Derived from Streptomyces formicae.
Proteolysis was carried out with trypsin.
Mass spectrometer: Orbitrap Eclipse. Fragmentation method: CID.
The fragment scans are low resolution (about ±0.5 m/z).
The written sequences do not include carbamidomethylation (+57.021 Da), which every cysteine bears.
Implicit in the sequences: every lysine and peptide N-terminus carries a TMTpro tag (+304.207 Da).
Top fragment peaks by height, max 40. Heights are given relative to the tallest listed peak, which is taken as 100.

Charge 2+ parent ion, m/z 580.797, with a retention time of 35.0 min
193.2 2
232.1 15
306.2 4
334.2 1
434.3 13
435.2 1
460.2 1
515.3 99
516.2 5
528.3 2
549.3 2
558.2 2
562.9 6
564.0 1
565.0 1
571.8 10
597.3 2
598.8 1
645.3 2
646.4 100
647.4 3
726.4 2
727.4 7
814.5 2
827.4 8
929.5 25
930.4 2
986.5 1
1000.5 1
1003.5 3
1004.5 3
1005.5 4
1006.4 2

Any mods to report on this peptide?
No reportable modification.

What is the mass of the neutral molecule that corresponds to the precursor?
Computed: 1159.579 Da. Method: (m/z − 1.00728) × 2.

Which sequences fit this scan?
EPDPADGR (99%)

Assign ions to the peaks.
y2 (232.1), y5 (515.3), y7 (727.4), b1 (434.3), b3 (646.4), b5 (814.5), b6 (929.5), b7 (986.5), p-H2O 2+ (571.8), b1 13C (435.2), y5 13C (516.2), b3 13C (647.4), b6 13C (930.4)